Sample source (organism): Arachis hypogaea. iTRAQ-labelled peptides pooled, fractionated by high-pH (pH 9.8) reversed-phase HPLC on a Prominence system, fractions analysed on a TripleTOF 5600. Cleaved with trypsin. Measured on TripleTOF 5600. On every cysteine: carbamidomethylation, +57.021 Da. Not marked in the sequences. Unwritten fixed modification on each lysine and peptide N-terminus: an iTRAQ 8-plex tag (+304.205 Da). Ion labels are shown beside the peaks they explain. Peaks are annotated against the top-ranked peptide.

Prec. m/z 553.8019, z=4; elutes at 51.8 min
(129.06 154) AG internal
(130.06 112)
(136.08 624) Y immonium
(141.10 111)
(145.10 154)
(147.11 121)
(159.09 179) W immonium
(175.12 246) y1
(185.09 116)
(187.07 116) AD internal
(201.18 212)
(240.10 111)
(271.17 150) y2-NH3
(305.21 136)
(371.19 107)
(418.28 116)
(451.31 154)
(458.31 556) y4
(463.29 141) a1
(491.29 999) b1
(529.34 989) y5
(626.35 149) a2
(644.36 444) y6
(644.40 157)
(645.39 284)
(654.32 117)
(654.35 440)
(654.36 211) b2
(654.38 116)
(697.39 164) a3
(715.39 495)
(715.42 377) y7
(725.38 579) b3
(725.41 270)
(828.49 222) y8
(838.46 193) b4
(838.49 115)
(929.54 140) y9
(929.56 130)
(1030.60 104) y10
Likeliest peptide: WYALEQSTTLADAGLIR - 0.99
Modifications: only the fixed ones
Theoretical neutral mass: 2211.1842 Da
Cleavages seen: 12 of 16
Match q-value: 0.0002